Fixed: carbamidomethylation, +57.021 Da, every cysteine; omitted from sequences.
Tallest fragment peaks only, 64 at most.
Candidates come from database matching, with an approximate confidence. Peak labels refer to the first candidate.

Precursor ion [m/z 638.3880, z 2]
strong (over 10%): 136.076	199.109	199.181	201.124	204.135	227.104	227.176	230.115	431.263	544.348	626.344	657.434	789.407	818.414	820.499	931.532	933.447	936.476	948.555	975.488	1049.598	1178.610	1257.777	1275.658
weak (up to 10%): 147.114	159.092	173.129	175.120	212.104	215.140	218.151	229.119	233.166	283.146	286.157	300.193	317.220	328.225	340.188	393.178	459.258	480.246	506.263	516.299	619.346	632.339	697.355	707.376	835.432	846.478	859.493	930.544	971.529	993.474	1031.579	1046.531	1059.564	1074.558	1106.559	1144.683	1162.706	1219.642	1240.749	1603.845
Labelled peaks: 136.08 immonium Y; 147.11 y1; 199.18 a2; 204.14 y2; 212.10 internal TQ-H2O; 215.14 internal LT; 227.18 b2; 230.12 internal TQ; 300.19 y3-NH3; 317.22 y3; 328.23 b3; 393.18 internal TQY; 431.26 y4; 506.26 internal LTQY; 516.30 y9-H2O++; 544.35 y5; 619.35 b5; 657.43 y6; 820.50 y7; 931.53 y8-NH3; 948.56 y8; 1049.60 y9; 1144.68 y10-H2O
Peptide: LLTQYILNLGK (99%)
PTMs: none | Molecular formula: C60H102N14O16 | Calculated monoisotopic mass: 1274.7598 Da | Mass error: +1.3 ppm | Share of listed intensity explained: 54% | Bond coverage: 9 of 10 | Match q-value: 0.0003 | Protein's organism: Homo sapiens | Precursor neutral mass: 1274.761 Da | Stretches of unproven order: none

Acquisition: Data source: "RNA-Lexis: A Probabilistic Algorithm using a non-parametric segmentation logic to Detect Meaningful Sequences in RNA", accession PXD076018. The sample is from Homo sapiens. The protein sample was treated with trypsin for digestion. Instrument: Orbitrap Exploris 480. Note that fragments of known charge are reported as if singly charged.